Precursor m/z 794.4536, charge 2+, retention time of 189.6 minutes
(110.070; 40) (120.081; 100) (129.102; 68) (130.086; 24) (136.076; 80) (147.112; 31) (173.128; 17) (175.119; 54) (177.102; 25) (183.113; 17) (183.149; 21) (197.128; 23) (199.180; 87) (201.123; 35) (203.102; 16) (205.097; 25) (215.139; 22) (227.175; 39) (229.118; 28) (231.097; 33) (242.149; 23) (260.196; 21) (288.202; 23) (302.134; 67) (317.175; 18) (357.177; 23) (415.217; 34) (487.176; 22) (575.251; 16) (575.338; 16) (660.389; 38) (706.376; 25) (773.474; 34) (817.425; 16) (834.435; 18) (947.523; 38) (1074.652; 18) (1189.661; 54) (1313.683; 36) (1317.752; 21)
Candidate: LITEAIIQMSDILK
Match confidence: confident
Modifications: none
Formula: C71H126N16O22S
Calculated monoisotopic mass: 1586.8953 Da
Matched intensity: 35%
Bond coverage: 7 of 13
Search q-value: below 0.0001
Measured neutral mass: 1586.893 Da
Order not shown by the fragments: T3-I6, S10-I12
Peak assignments:
199.180,a2
129.102,y1-H2O
302.134,int. TEA
227.175,b2
947.523,y8
415.217,int. ITEA
147.112,y1
706.376,y6
130.086,y1-NH3
260.196,y2
834.435,y7
575.338,y5
Another precursor seems to contribute: LDQLSEESYKDSTLIMQLLR (3+), giving y1 175.119, b2 229.118, y2 288.202, b3 357.177, y5 660.389, y10 1189.661, y11 1317.752

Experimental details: Taxon: Schistosoma mansoni. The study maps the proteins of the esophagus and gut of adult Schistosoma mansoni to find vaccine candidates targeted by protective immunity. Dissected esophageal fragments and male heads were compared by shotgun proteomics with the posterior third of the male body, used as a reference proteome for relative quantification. Conditions of this sample: material: male posterior third (back end); time: adult, 45 days after mouse infection; sex: male. For digestion, trypsin was used.